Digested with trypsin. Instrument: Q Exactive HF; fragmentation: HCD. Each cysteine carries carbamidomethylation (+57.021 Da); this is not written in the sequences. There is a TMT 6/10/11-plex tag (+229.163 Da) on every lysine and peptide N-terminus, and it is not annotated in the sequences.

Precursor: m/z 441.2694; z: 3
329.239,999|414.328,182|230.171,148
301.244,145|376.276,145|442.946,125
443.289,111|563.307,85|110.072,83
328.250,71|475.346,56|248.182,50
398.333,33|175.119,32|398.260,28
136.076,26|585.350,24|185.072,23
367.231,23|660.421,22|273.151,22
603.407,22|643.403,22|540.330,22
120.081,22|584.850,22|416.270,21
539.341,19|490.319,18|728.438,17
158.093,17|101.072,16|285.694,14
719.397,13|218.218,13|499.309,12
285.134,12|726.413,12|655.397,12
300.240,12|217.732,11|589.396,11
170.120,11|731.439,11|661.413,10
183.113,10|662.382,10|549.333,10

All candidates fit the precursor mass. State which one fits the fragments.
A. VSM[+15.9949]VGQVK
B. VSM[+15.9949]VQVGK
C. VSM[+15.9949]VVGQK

A: VSM[+15.9949]VGQVK. How many b and y ions match? 9 for A, 6 for B and 6 for C.

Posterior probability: 99%
Ions assigned: y1 = 376.276 | y2 = 475.346 | y3 = 603.407 | y4 = 660.421 | b1 = 329.239 | b2 = 416.270 | b3 = 563.307 | b4 = 662.382 | b5 = 719.397 | y4-NH3 = 643.403 | b2-H2O = 398.260 | b3-CH4SO = 499.309 | b5-CH4SO = 655.397 | a1 = 301.244 | Q immonium = 101.072 | whole tag = 230.171